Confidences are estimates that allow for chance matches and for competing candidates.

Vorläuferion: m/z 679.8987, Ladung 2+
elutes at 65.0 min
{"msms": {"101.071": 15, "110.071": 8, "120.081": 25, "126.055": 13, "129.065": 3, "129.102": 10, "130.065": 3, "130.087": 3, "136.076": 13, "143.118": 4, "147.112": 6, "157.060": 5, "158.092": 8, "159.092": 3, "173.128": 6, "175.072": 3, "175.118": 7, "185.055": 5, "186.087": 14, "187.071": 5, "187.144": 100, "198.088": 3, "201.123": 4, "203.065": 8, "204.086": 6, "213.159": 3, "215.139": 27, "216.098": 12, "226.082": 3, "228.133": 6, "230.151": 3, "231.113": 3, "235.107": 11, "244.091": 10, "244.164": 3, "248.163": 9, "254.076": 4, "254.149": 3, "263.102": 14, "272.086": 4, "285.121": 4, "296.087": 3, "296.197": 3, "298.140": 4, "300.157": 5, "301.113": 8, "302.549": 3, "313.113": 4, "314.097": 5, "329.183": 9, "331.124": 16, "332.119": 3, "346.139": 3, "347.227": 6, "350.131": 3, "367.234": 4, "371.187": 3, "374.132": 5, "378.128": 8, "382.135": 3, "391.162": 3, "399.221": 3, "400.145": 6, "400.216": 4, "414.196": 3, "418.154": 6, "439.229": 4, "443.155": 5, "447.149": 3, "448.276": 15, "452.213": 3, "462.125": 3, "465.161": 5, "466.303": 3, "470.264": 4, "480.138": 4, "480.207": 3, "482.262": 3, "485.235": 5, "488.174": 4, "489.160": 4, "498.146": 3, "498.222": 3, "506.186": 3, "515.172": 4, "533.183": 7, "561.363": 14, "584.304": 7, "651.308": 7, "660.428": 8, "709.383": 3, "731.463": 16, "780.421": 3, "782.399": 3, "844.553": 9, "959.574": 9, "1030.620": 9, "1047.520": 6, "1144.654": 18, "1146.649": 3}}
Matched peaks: 147.112: y1, 248.163: y2, 347.227: y3, 448.276: y4, 561.363: y5, 660.428: y6, 731.463: y7, 844.553: y8, 959.574: y9, 1030.620: y10, 1144.654: y11, 215.139: b2, 329.183: b3, 400.216: b4, 129.102: y1-H2O, 130.087: y1-NH3, 230.151: y2-H2O, 498.222: b5-NH3, 780.421: b8-H2O, 187.144: a2, 300.157: int ADL, 301.113: int NAD, 371.187: int ADLA, 399.221: int DLAV, 414.196: int LNAD
Match: TLNADLAVITVTK (firm, 99%)
PTMs: none; Elemental formula: C60H107N15O20; Theoretical neutral mass: 1357.7817 Da; Precursor mass error: +0.9 ppm; Share of listed intensity explained: 42%; Backbone bonds with an ion: 11 of 12; Specificity: one end was not made by the enzyme; Residues whose order the peaks leave open: T1-L2

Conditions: This sample is of Coriolopsis gallica origin. The study tests whether the white-rot fungus Coriolopsis gallica degrades the fluoroquinolone antibiotic levofloxacin and which secreted enzymes may be involved. Secretomes of liquid cultures grown with or without levofloxacin (biological triplicates) were compared by shotgun proteomics. Experimental condition: strain: CLBE55 (BRFM 3473); material: culture supernatant (secretome); medium: M7 medium with 300 µM CuSO4. The protein sample was treated with trypsin for digestion. Acquisition was done on Q Exactive HF.